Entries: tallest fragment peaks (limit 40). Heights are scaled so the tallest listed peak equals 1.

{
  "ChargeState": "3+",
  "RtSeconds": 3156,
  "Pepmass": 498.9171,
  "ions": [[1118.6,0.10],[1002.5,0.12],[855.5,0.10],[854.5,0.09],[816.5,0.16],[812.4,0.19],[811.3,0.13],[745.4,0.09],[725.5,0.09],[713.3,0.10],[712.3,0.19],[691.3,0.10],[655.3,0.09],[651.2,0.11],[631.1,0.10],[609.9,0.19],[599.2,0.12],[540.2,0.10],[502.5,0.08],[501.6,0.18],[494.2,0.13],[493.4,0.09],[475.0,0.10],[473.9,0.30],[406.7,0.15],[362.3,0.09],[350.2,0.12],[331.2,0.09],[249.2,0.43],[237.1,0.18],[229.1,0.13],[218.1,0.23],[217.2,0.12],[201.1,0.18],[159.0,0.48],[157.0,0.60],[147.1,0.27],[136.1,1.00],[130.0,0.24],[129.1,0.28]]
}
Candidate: IYTDWANHYLAK - almost certain, 99%
Modifications: none
Calculated monoisotopic mass: 1493.7303 Da
Bond coverage: 9 of 11
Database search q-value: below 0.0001
Precursor neutral mass: 1493.729 Da
Residues whose order the peaks leave open: T3-D4, N7-H8
Matched peaks: {"136.1": "immonium Y", "159.0": "immonium W", "249.2": "a2+", "129.1": "y1-H2O+", "147.1": "y1+", "218.1": "y2+", "609.9": "y10++", "501.6": "y8++ or b8++", "201.1": "y2-NH3+", "816.5": "y7+", "494.2": "y4+", "1002.5": "y8+", "350.2": "a3+", "691.3": "y11++", "331.2": "y3+", "745.4": "y6+"}

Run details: Sample from Mus musculus. Sample conditions: strain: Swiss; material: brain synaptic membrane fraction; time: postnatal day 15. The peptides come from proteins digested with trypsin. For these measurements the instrument was Orbitrap Fusion and fragmentation was done by HCD. MS2 resolution: low (0.5 m/z tolerance).